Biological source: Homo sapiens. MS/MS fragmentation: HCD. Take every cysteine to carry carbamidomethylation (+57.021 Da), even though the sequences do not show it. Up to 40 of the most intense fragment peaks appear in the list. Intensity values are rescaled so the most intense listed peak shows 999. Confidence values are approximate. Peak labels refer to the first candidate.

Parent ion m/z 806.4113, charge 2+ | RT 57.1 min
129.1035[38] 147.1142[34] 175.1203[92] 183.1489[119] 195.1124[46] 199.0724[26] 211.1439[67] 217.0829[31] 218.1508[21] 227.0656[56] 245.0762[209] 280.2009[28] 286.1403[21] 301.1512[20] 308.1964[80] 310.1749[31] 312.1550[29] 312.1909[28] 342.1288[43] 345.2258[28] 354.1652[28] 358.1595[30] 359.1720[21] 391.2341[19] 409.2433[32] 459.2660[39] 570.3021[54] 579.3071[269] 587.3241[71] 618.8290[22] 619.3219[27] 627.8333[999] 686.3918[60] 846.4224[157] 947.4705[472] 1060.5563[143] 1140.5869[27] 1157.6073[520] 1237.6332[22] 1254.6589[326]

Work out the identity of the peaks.
175.1203 y1 +R, 345.2258 y3 +GL, 459.2660 y4 +N, 587.3241 y5 +Q, 686.3918 y6 +V, 846.4224 y7 +C, 947.4705 y8 +T, 1060.5563 y9 +I, 1157.6073 y10 +P, 579.3071 y10 2+, 1254.6589 y11 +P, 627.8333 y11 2+, 245.0762 b2 +ED, 358.1595 b3 +I, 570.3021 y5-NH3, 1140.5869 y10-NH3, 1237.6332 y11-NH3, 618.8290 y11-H2O 2+, 619.3219 y11-NH3 2+, 227.0656 b2-H2O, 217.0829 a2, 183.1489 int IP-CO, 195.1124 int PP, 211.1439 int IP, 308.1964 int IPP, 312.1909 int PIT, 409.2433 int PPIT

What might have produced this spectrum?
EDIPPITCVQNGLR (confidence 0.99)

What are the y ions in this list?
y1, y3, y4, y5, y6, y7, y8, y9, y10 and y11.

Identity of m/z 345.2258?
m/z 345.2258: y3, the last 3 residues (GLR), charge 1+.